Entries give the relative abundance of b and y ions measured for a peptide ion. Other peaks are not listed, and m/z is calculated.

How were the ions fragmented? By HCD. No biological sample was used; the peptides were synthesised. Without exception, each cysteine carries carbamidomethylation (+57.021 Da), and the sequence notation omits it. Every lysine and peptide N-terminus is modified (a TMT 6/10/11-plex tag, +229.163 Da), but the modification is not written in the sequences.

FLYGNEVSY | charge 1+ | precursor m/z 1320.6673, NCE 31
• 269.113 1 [y2]
• 377.239 66 [b1]
• 490.323 81 [b2]
• 653.386 54 [b3]
• 710.407 27 [b4]
• 824.450 41 [b5]
• 944.436 1 [y8]
• 953.493 100 [b6]
• 1052.561 38 [b7]
• 1139.593 15 [b8]

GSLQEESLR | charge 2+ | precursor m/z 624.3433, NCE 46
• 175.119 100 [y1]
• 287.192 16 [b1]
• 288.203 9 [y2]
• 374.224 49 [b2]
• 375.235 32 [y3]
• 487.308 53 [b3]
• 504.278 13 [y4]
• 615.366 51 [b4]
• 633.320 6 [y5]
• 744.409 33 [b5]
• 761.379 3 [y6]
• 873.452 16 [b6]
• 874.463 10 [y7]
• 960.484 4 [b7]
• 961.495 6 [y8]

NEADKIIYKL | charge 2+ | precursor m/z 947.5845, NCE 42
• 344.213 34 [b1]
• 473.256 32 [b2]
• 489.360 34 [y2]
• 508.792 15 [b5²⁺]
• 544.293 12 [b3]
• 565.335 28 [b6²⁺]
• 618.428 18 [y6²⁺]
• 621.877 11 [b7²⁺]
• 652.423 60 [y3]
• 659.320 100 [b4]
• 765.507 38 [y4]
• 878.591 12 [y5]
• 1016.578 64 [b5]
• 1129.662 41 [b6]
• 1235.849 12 [y6]
• 1242.746 26 [b7]

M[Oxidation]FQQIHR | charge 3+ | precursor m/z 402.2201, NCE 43
• 156.593 19 [y2²⁺]
• 175.119 100 [y1]
• 213.135 3 [y3²⁺]
• 312.178 60 [y2]
• 377.206 84 [b1]
• 425.262 27 [y3]
• 524.274 14 [b2]
• 553.320 10 [y4]
• 652.333 3 [b3]